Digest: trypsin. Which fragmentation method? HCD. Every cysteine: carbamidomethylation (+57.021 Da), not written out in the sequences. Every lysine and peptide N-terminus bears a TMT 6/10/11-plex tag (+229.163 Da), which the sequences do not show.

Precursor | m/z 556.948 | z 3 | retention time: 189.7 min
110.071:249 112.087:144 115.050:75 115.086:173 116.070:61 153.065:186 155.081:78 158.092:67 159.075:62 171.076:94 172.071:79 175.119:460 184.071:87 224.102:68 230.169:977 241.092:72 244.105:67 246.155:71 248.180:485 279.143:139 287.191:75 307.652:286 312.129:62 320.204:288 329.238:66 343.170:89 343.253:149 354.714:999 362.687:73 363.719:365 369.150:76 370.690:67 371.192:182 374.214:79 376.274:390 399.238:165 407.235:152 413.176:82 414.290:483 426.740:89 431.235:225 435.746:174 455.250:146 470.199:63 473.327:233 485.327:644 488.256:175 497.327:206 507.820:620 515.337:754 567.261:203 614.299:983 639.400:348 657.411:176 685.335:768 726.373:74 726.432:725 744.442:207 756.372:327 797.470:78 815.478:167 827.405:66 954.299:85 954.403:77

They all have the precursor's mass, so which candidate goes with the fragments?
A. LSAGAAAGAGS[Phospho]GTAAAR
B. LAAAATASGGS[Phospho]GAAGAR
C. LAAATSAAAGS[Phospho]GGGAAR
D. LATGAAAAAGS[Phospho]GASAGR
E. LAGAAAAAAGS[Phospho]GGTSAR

Choose C, LAAATSAAAGS[Phospho]GGGAAR. Ion matches (b and y): 3 for A, 6 for B, 11 for C, 4 for D and 4 for E.

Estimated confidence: very strong
Explained peaks:
112.087	R-NH3 immonium
115.050	internal GG
158.092	y_1-NH3+
159.075	internal SA
172.071	internal GGG
175.119	y_1+
230.169	cleaved tag
246.155	y_2+
279.143	y_7-H3PO4++
307.652	y_8-H3PO4++
343.170	y_9-H3PO4++
343.253	b_1+
374.214	y_4+
414.290	b_2+
431.235	y_5+
485.327	b_3+
488.256	y_6+
614.299	y_8-H3PO4+
639.400	b_5-H2O+
657.411	b_5+
685.335	y_9-H3PO4+
726.432	b_6-H2O+
744.442	b_6+
756.372	y_10-H3PO4+
797.470	b_7-H2O+
815.478	b_7+
827.405	y_11-H3PO4+